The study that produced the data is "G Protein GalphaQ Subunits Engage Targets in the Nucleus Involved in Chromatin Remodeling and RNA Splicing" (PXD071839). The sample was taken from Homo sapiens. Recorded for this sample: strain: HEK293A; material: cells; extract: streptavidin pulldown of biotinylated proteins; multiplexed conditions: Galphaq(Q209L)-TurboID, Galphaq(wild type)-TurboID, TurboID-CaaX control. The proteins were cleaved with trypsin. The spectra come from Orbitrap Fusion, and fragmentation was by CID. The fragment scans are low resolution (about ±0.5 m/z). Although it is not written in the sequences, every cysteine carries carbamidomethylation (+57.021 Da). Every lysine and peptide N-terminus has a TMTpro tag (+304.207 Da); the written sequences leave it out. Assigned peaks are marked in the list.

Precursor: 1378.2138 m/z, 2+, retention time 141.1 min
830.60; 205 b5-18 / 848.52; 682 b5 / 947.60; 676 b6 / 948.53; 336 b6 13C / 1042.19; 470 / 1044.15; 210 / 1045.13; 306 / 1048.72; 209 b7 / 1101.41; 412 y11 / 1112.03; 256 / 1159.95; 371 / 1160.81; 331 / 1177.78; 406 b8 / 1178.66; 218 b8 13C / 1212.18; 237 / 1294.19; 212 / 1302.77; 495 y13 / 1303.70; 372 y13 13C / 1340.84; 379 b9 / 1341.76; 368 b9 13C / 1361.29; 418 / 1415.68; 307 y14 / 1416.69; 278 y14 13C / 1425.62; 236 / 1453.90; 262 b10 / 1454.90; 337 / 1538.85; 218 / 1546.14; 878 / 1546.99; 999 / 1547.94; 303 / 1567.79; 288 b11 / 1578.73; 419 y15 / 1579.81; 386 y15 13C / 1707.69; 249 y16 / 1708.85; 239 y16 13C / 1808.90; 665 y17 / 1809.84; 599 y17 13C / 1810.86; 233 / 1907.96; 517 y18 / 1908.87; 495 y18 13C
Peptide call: LTETVVTEYLNSGNANEAVN[Deamidated]GVR
P(correct): 65%
Not ruled out: LTETVVTEYLNSGNAN[Deamidated]EAVNGVR, probability 10%
Neutral mass: 2754.413 Da